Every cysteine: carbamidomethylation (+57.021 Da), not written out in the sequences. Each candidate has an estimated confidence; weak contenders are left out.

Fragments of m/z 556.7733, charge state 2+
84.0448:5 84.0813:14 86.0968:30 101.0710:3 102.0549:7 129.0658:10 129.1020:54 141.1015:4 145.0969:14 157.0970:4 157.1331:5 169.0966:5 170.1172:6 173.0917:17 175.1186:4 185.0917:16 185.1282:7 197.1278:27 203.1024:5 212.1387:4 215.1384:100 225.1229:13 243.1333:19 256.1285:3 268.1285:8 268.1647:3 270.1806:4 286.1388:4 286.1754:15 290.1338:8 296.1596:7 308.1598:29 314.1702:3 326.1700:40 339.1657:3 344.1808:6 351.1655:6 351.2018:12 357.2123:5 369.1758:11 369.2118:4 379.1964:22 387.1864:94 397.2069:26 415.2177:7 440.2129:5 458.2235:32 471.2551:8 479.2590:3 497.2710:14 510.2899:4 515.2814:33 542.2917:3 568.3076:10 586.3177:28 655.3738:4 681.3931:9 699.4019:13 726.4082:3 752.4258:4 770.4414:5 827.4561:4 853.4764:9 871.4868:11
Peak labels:
129.1020,y1-H2O
101.0710,a1
84.0448,immonium Q-NH3
84.0813,immonium K-NH3
86.0968,immonium L/I
Best match: QQTYAITCK
Match confidence: low
Measured neutral mass: 1111.532 Da

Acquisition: This sample is of Schistosoma mansoni origin. The digest was prepared with trypsin. Source instrument: Q Exactive HF.